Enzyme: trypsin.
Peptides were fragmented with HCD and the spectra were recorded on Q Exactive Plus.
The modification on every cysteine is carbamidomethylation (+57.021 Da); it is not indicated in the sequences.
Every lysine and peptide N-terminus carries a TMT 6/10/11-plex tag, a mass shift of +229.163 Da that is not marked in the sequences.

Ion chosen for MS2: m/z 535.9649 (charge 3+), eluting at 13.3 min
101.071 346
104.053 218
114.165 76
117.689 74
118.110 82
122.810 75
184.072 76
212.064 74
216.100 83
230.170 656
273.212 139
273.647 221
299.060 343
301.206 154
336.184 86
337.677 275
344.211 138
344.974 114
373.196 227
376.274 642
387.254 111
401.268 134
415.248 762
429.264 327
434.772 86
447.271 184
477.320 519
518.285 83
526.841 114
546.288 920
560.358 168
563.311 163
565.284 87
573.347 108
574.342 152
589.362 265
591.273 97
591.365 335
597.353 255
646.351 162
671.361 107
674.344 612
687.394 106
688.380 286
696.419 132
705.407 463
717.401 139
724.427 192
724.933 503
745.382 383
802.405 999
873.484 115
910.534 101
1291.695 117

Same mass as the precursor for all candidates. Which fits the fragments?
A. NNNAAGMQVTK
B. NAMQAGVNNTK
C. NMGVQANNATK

It's B: NAMQAGVNNTK. Matched b and y ions per candidate: 3 for A, 10 for B and 3 for C.

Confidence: near certain
Fragment matches:
- 376.274: y1
- 477.320: y2
- 591.365: y3
- 705.407: y4
- 344.211: b1
- 415.248: b2
- 546.288: b3
- 674.344: b4
- 745.382: b5
- 802.405: b6
- 573.347: y3-18
- 574.342: y3-17
- 687.394: y4-18
- 688.380: y4-17
- 387.254: a2
- 646.351: a4
- 101.071: Q immonium
- 104.053: M immonium
- 230.170: whole tag